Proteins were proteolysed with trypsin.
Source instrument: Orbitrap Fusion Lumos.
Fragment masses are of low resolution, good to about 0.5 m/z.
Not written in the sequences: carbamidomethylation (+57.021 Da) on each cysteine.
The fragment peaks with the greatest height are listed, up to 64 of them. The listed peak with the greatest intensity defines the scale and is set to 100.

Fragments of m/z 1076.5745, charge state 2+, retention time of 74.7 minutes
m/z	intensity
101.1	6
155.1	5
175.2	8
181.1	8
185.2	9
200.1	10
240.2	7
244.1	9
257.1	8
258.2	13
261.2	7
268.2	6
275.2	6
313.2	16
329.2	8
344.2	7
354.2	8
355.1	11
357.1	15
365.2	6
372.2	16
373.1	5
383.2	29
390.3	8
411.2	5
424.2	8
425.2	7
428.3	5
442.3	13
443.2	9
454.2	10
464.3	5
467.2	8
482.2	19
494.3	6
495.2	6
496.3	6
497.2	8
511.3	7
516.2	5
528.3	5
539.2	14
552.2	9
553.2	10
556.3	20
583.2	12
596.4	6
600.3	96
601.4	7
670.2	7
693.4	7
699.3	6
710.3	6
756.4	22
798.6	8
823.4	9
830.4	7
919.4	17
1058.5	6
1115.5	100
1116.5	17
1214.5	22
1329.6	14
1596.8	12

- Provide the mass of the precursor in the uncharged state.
  In daltons, 2151.134, from (m/z − 1.00728) × 2.

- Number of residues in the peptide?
  Peptide length = 20 residues.

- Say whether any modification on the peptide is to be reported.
  None.

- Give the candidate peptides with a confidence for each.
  {"LAQENPGIDVPVYGVPINTR": "99%"}

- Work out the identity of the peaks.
  175.2 y1, 185.2 b2, 258.2 y2-H2O, 313.2 b3, 372.2 y3-H2O, 390.3 y3, 424.2 b4-H2O, 442.3 b4, 528.3 a5, 539.2 b5-NH3, 556.3 b5, 583.2 y5-NH3, 600.3 y5, 601.4 y5 13C, 693.4 b7-NH3, 699.3 y6, 710.3 b7, 756.4 y7, 823.4 b8, 919.4 y8, 1115.5 y10, 1214.5 y11, 1329.6 y12, 1596.8 y15

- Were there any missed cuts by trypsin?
  Zero missed sites.